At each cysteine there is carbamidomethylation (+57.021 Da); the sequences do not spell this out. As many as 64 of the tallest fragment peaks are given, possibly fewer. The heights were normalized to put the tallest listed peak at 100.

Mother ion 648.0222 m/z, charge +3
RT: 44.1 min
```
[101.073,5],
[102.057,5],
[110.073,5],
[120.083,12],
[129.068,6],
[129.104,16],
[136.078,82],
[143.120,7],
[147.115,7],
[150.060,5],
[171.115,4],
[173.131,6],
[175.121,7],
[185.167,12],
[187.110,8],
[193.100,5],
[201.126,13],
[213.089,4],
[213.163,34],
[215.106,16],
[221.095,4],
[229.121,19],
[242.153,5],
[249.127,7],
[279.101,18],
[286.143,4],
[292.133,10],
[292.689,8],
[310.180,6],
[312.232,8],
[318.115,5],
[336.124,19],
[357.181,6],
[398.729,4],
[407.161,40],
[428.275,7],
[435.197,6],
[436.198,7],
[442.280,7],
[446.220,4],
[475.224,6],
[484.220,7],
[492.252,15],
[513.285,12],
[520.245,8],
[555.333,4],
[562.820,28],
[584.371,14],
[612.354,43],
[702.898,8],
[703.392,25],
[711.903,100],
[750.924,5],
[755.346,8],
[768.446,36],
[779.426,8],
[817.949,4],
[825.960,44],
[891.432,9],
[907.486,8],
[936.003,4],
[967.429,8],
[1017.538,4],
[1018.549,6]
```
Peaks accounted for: a(2) = 101.073; b(2) = 129.068; Imm-Y = 136.078; int(AV-CO) = 143.120; int(AV) = 171.115; int(VT-CO) = 173.131; y(1) = 175.121; int(GY-CO) = 193.100; int(VT) = 201.126; int(PD) = 213.089; int(GY) = 221.095; int(DI) = 229.121; int(IQ) = 242.153; int(YD) = 279.101; b(3) = 292.133; y(5)^2+ = 292.689; int(GYD) = 336.124; int(DIQ) = 357.181; y(7)^2+ = 398.729; b(4) = 407.161; a(5) = 492.252; y(9)^2+ = 513.285; b(5) = 520.245; y(10)^2+ = 562.820; y(5) = 584.371; y(11)^2+ = 612.354; y(13)-H2O^2+ = 702.898; y(13)-NH3^2+ = 703.392; y(13)^2+ = 711.903; y(14)^2+ = 768.446; y(7)-NH3 = 779.426; y(15)^2+ = 825.960; y(16)^2+ = 907.486; y(17)^2+ = 936.003
Peptide call: AGYDIQAVVTQPDRPVGR
P(correct): 0.90
Chemical formula: C84H136N26O27
Protein match: Methionyl-tRNA formyltransferase (fmt, A0AAW9KB52)
Position in protein: 23-40
Species: Carnobacterium maltaromaticum
Observed mass: 1941.045 Da

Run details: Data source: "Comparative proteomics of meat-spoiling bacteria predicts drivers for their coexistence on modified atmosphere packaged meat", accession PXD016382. Sample details: material: bacterial cells; medium: meat simulation medium; time: exponential growth phase. Proteolytic enzyme: trypsin. Precursors were fragmented using HCD; instrument: Q Exactive HF-X.